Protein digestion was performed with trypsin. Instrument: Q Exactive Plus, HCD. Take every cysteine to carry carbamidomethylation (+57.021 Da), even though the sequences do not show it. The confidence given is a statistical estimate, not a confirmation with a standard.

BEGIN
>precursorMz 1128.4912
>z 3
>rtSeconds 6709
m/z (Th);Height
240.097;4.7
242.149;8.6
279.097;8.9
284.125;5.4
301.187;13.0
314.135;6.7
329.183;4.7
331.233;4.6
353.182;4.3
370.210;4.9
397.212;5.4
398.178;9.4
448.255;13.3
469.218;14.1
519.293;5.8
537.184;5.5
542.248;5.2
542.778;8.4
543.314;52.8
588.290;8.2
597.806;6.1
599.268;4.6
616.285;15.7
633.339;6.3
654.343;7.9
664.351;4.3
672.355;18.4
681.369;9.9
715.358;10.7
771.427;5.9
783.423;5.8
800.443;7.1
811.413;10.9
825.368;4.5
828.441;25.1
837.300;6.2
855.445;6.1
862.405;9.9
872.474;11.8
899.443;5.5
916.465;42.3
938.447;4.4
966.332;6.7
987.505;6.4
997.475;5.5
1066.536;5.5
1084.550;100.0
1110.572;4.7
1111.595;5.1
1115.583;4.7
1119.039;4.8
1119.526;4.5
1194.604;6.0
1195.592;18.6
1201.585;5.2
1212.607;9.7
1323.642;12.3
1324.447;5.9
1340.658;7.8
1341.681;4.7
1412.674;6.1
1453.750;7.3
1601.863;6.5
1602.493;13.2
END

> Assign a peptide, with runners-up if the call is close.
YDEEGGGEEDQDYDLSQLQQPDTVEPDAIK (confidence 99%)

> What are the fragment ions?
{"int. QL": 242.149, "b2": 279.097, "int. PDA": 284.125, "int. PDT": 314.135, "int. LSQ": 329.183, "y3": 331.233, "int. QLQ": 370.210, "b4": 537.184, "int. PDTVE": 542.248, "y10(2+)": 542.778, "y5": 543.314, "y11-18(2+)": 597.806, "y6-18": 654.343, "y6": 672.355, "y7": 771.427, "b8": 837.300, "y8-17": 855.445, "y8": 872.474, "b9": 966.332, "y9": 987.505, "y10-18": 1066.536, "y10": 1084.550, "y11-18": 1194.604, "y11-17": 1195.592, "y11": 1212.607, "y12-17": 1323.642, "b12": 1324.447, "y12": 1340.658, "y13": 1453.750}

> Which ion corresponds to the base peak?
The peak at m/z 1084.550 is assigned to y10, which represents the last 10 residues (PDTVEPDAIK), charge 1+.